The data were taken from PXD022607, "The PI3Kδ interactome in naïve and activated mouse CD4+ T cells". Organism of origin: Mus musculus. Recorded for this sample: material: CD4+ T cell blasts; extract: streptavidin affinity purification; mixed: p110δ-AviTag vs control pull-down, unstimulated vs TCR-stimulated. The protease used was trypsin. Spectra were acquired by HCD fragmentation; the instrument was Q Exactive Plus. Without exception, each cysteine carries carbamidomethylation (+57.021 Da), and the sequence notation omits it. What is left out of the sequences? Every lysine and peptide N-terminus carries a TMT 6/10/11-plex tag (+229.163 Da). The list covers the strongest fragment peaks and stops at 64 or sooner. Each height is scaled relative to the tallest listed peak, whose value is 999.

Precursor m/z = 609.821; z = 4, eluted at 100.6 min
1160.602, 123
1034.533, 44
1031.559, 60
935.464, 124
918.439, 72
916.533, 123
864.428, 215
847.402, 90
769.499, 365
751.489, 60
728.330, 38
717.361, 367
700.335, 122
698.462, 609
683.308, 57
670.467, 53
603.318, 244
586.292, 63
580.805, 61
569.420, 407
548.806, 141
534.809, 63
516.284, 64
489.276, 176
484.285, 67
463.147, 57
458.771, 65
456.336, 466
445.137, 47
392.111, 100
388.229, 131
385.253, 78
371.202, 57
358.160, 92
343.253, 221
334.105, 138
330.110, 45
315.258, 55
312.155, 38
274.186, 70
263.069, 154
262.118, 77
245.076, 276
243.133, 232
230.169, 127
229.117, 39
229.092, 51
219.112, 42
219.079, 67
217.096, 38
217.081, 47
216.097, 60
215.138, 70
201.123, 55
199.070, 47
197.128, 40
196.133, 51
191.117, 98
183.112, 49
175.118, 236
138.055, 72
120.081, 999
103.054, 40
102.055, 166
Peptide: LLLEAM(ox)DELEVAFNNTNVR [near certain]
PTMs: oxidation on M6; Monoisotopic mass: 2435.2569 Da; Explained intensity: 87%; Bond coverage: 17 of 18; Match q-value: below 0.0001; Protein match: Acetyl-CoA carboxylase 1 (Acaca, Q5SWU9); Position in protein: 1448-1466; Taxon: Mus musculus; Measured neutral mass: 2435.255 Da
Fragment matches:
1160.602, 123 [b8+]
1034.533, 44 [y9+]
1031.559, 60 [b7+]
935.464, 124 [y8+]
918.439, 72 [y8-NH3+]
916.533, 123 [b6+]
864.428, 215 [y7+]
847.402, 90 [y7-NH3+]
769.499, 365 [b5+]
751.489, 60 [b5-H2O+]
728.330, 38 [none]
717.361, 367 [y6+]
700.335, 122 [y6-NH3+]
698.462, 609 [b4+]
683.308, 57 [none]
670.467, 53 [a4+]
603.318, 244 [y5+]
586.292, 63 [y5-NH3+]
580.805, 61 [none]
569.420, 407 [b3+]
548.806, 141 [none]
534.809, 63 [none]
516.284, 64 [none]
489.276, 176 [y4+]
484.285, 67 [none]
463.147, 57 [int. EAM(ox)D]
458.771, 65 [none]
456.336, 466 [b2+]
445.137, 47 [none]
392.111, 100 [int. M(ox)DE]
388.229, 131 [y3+]
385.253, 78 [none]
371.202, 57 [y3-NH3+]
358.160, 92 [int. DEL]
343.253, 221 [b1+]
334.105, 138 [int. AM(ox)D]
330.110, 45 [none]
315.258, 55 [a1+]
312.155, 38 [none]
274.186, 70 [y2+]
263.069, 154 [int. M(ox)D]
262.118, 77 [int. FN]
245.076, 276 [int. DE]
243.133, 232 [int. LE]
230.169, 127 [intact tag]
229.117, 39 [int. EV]
229.092, 51 [int. NN]
219.112, 42 [int. AF]
219.079, 67 [int. AM(ox)]
217.096, 38 [none]
217.081, 47 [int. DE-CO]
216.097, 60 [int. NT]
215.138, 70 [int. LE-CO]
201.123, 55 [int. EV-CO]
199.070, 47 [none]
197.128, 40 [none]
196.133, 51 [none]
191.117, 98 [int. AF-CO]
183.112, 49 [none]
175.118, 236 [y1+]
138.055, 72 [none]
120.081, 999 [F immonium]
103.054, 40 [none]
102.055, 166 [E immonium]